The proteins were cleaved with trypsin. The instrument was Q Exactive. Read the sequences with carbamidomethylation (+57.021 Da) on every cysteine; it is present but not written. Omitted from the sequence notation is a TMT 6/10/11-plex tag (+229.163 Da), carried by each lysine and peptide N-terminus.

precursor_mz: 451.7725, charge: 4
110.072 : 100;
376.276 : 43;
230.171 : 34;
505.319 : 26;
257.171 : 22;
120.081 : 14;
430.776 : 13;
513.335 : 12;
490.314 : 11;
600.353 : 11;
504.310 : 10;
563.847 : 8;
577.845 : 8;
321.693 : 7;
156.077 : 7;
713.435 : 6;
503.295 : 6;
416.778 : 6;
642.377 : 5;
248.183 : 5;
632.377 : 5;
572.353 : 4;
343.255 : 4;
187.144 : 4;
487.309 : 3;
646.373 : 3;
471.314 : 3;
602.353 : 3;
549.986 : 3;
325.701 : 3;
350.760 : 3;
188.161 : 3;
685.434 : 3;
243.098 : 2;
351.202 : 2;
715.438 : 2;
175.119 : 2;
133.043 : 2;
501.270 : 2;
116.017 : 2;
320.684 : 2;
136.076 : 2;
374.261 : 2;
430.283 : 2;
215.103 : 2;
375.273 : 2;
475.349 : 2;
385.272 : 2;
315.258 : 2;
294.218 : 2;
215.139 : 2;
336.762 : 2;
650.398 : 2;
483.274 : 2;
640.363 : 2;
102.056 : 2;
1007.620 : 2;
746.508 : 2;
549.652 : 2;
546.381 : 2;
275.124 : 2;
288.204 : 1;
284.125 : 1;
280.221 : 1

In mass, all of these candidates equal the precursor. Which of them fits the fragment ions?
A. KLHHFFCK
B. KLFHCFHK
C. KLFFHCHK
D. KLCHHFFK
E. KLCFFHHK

Option E.

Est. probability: 99%
Assignments:
- y1, 376.276
- y2, 513.335
- y2++, 257.171
- y3, 650.398
- y3++, 325.701
- b1++, 294.218
- b2++, 350.760
- b3++, 430.776
- b4, 1007.620
- b4++, 504.310
- b5++, 577.845
- b6++, 646.373
- int HH, 275.124
- imm H, 110.072
- imm F, 120.081
- imm C(cam), 133.043
- whole tag, 230.171